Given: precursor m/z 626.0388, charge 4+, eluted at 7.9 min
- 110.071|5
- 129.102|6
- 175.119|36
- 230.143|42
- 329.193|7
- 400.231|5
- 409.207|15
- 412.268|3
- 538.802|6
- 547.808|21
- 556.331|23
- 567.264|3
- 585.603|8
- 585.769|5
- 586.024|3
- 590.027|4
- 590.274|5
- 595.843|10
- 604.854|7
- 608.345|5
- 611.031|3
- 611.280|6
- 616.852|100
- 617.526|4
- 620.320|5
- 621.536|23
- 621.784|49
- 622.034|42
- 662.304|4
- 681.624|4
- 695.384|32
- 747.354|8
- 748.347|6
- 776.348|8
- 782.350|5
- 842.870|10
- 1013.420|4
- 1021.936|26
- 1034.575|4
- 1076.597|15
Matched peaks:
p-NH3++++: 621.784
y3++: 230.143
p-NH3++++ isotope: 622.034
y1: 175.119
b17++: 1021.936
p-H2O++++: 621.536
y6++: 409.207
b14++: 842.870
b7: 747.354
b19+++: 776.348
y13+++: 585.603
immonium H: 110.071
y18++++ isotope: 590.274
b17+++: 681.624
b17-NH3++: 1013.420
y18++++: 590.027
y10-NH3++: 662.304
Rank 1: SGPPRHDNYHHDRDGWDQRR - low
Observed mass: 2500.126 Da

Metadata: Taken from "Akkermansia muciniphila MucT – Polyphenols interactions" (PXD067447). The sample originates from Akkermansia muciniphila ATCC BAA-835. Conditions of this sample: strain: MucT (ATCC BAA-835); material: cells; medium: basal medium; treatment: vehicle control; time: 21 h. Digestion protease: trypsin. Which instrument and fragmentation? Orbitrap Exploris 480 and HCD.